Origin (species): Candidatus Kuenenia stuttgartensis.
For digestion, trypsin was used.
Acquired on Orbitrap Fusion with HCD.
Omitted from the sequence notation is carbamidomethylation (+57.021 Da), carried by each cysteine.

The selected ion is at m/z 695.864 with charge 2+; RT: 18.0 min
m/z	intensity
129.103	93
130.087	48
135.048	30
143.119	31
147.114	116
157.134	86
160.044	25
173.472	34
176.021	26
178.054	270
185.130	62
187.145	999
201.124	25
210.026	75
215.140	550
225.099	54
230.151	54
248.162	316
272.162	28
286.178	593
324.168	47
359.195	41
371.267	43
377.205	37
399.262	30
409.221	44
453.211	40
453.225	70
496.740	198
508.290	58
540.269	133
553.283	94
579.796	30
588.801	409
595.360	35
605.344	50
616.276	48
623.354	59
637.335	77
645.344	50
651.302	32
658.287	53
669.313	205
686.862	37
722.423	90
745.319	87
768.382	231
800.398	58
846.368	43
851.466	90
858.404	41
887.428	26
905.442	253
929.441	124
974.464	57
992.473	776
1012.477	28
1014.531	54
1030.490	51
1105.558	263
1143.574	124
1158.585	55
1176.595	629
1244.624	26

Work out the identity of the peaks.
y(1)-H2O	129.103
y(1)-NH3	130.087
y(1)	147.114
int. IA-CO	157.134
int. IA	185.130
a(2)	187.145
int. IS	201.124
b(2)	215.140
int. SH	225.099
y(2)-H2O	230.151
y(2)	248.162
int. AIS	272.162
b(3)	286.178
int. SHV	324.168
y(3)-H2O	359.195
a(4)	371.267
y(3)	377.205
b(4)	399.262
int. AISH	409.221
int. SHVE	453.211
y(7)++	453.225
y(8)++	496.740
y(4)	540.269
y(9)++	553.283
y(10)-H2O++	579.796
y(10)++	588.801
a(6)	595.360
b(6)-H2O	605.344
b(6)	623.354
y(11)++	645.344
y(5)-H2O	651.302
y(5)	669.313
p-H2O++	686.862
b(7)	722.423
y(6)	768.382
b(8)	851.466
y(7)-H2O	887.428
y(7)	905.442
y(8)-H2O	974.464
y(8)	992.473
b(9)	1014.531
y(9)	1105.558
b(10)	1143.574
y(10)-H2O	1158.585
y(10)	1176.595
b(11)	1244.624

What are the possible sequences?
1) TIAISHVEYETK | high

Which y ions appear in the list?
y1, y2, y3, y4, y5, y6, y7, y8, y9, y10 and y11.

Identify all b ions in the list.
b2, b3, b4, b6, b7, b8, b9, b10 and b11.